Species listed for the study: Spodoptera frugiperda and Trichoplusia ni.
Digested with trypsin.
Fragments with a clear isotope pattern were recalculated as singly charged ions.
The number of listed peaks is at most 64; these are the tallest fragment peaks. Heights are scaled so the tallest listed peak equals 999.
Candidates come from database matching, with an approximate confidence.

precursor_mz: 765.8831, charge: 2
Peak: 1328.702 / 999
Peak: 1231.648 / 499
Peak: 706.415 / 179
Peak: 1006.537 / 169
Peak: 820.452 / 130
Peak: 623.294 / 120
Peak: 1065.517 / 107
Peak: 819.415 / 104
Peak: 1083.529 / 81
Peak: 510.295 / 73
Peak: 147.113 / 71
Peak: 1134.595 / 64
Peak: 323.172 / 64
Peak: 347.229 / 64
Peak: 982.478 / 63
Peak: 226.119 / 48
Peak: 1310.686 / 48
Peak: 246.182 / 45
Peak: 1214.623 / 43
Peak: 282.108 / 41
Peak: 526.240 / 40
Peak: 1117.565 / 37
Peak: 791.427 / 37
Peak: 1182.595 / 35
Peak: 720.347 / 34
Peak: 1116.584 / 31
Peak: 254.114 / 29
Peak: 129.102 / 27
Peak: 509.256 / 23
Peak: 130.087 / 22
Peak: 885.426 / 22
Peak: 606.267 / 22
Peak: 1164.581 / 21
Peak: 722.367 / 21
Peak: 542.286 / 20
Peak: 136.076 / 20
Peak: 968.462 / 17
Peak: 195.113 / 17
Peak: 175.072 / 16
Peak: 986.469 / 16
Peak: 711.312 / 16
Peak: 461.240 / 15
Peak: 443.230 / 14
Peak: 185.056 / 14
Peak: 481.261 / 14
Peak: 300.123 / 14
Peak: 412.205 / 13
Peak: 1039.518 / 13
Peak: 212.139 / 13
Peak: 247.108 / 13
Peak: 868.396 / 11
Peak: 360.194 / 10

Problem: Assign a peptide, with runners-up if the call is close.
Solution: DSPPQWNPVYTVK
Estimated confidence: 99%

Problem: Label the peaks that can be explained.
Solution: {"1328.702": "y11+", "1231.648": "y10+", "706.415": "y6+", "1006.537": "y8+", "820.452": "y7+", "623.294": "internal-PPQWN", "510.295": "y4+", "147.113": "y1+", "1134.595": "y9+", "323.172": "internal-PPQ", "347.229": "y3+", "226.119": "internal-PQ", "1310.686": "y11-H2O+", "246.182": "y2+", "1214.623": "y10-NH3+", "282.108": "b3-H2O+", "526.240": "internal-PQWN", "1117.565": "y9-NH3+", "720.347": "internal-PPQWNP", "1116.584": "y9-H2O+", "129.102": "y1-H2O+", "130.087": "y1-NH3+", "722.367": "internal-PQWNPV", "136.076": "immonium Y", "195.113": "internal-PP", "175.072": "a2+", "711.312": "b6+", "461.240": "internal-PVYT", "185.056": "b2-H2O+", "300.123": "b3+", "360.194": "internal-PVY"}

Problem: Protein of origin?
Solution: Digestive cysteine proteinase 2 (LOC113494464, A0A7E5VJZ2, Trichoplusia ni), residues 20 to 32.

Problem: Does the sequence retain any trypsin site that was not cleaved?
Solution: There are none.

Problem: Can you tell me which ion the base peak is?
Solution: m/z 1328.702 represents y11+, namely the last 11 residues (PPQWNPVYTVK), charge 1+.

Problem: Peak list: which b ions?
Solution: b3 and b6.